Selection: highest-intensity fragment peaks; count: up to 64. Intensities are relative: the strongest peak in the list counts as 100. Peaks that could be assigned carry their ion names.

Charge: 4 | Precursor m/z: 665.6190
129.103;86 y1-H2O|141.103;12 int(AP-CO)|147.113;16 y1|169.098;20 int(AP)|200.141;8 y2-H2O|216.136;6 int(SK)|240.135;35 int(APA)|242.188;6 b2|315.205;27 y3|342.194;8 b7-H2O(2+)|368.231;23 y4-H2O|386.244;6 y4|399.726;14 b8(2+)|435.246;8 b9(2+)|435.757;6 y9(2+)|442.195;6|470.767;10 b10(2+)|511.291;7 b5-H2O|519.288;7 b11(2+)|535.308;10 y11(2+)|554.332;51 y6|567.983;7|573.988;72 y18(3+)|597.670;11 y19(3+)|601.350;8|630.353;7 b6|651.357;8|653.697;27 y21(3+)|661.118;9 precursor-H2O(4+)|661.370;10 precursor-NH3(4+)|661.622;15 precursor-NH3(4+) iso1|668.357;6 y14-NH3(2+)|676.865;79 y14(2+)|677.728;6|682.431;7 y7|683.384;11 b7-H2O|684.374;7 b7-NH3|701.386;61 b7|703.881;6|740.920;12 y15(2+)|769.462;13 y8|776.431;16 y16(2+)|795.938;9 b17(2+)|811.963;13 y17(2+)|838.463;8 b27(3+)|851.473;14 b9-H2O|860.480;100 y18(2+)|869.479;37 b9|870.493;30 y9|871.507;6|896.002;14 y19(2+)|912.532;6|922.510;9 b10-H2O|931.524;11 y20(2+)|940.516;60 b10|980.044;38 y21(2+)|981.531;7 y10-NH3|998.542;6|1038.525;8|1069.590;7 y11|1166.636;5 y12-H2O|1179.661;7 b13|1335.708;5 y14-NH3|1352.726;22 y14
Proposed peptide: KLDATTAPAAPAAKPADAQTSKPAAPAK (near certain)
Elemental formula: C116H195N33O38 | Theoretical neutral mass: 2658.4341 Da | Error: +4.8 ppm | Backbone bonds with an ion: 18 of 27 | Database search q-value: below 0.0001 | From protein: Peptidoglycan-binding protein (C3Y92_17665, A0A4V0YR89) | Residues: 84-111

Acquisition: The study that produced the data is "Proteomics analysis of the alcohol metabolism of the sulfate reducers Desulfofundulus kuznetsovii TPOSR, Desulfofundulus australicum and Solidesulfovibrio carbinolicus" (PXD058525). The sample: material: cells; genotype: wild type; treatment: electron donor: methanol; dose: 20 mM; medium: sulfate basal medium with cobalt and vitamin B12; time: mid-exponential phase. The digestion used trypsin. Instrument used: Orbitrap Exploris 480. Fragmentation used: HCD.